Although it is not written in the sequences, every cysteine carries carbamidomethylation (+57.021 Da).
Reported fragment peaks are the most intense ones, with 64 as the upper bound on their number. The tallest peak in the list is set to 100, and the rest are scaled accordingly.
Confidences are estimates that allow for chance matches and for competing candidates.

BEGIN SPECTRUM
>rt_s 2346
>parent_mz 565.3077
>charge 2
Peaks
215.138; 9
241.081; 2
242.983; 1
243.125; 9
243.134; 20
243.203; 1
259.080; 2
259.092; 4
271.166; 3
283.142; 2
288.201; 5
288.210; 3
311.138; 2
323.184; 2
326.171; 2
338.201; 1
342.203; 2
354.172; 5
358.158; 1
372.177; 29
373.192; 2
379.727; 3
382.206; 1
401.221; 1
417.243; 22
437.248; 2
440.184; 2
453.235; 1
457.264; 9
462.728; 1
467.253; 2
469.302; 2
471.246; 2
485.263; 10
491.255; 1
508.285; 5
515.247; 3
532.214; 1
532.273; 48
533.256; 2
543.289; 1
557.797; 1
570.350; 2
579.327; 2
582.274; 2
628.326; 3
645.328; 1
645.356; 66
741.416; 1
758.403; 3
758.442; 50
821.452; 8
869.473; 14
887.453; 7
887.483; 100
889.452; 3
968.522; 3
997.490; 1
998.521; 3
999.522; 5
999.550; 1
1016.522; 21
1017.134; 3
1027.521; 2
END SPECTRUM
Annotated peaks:
288.201: y2
417.243: y3
532.273: y4
645.356: y5
323.184: y5^2
758.442: y6
379.727: y6^2
887.483: y7
1016.522: y8
243.134: b2
372.177: b3
485.263: b4
515.247: y4-NH3
628.326: y5-NH3
741.416: y6-NH3
869.473: y7-H2O
998.521: y8-H2O
354.172: b3-H2O
467.253: b4-H2O
215.138: a2
457.264: a4
241.081: internal EE-H2O
259.092: internal EE
342.203: internal LID
358.158: internal IDE
471.246: internal ELID
Sequences that fit: {"IEELIDELR": "99%"}
Modifications: none | Chemical formula: C49H84N12O18 | Precursor mass error: -1.6 ppm | Bond coverage: 7 of 8 | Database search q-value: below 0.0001 | Taxon: Caulobacter vibrioides | Residues whose order the peaks leave open: L8-R9
Apparently also in the isolation window: YFEIAAVYR, charge 2, m/z 566.29; its peaks: b2 311.138, y3 437.248, b3 440.184, y4 508.285, y5 579.327, y7 821.452, y8 968.522

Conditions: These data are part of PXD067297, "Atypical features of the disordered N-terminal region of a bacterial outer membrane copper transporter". Sample source (organism): Caulobacter vibrioides NA1000. The sample: strain: NA1000; medium: PYE. The digestion used trypsin. What were the spectra measured on? timsTOF Pro.